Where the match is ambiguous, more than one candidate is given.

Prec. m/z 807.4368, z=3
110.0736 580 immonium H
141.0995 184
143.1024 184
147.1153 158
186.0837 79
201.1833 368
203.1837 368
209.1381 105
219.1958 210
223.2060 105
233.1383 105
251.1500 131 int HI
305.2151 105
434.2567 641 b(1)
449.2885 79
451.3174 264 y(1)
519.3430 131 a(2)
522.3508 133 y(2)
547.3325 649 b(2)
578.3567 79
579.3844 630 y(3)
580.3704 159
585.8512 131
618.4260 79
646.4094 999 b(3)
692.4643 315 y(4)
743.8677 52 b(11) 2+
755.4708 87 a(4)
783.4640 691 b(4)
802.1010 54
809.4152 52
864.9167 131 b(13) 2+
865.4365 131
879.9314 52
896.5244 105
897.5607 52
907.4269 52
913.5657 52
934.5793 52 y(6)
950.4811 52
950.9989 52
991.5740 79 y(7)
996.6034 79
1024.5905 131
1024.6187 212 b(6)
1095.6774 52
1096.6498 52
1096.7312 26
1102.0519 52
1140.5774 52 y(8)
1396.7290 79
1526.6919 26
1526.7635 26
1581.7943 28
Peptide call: (+304.21)-EIVHIQAGQC(+45.99)GNQIGAK(+304.21)
Conf.: tentative, 50%
Other candidates: (+304.21)-EIVHLQAGQC(+45.99)GNQIGAK(+304.21) - tentative, 50%
The sequence fits with Ile and with Leu.

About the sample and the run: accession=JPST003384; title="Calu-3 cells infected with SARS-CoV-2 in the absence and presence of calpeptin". Sample origin: Homo sapiens. Sample details: strain: Calu-3; material: cells. Digestion enzyme: trypsin. Measurements were performed with TripleTOF 5600 as the instrument.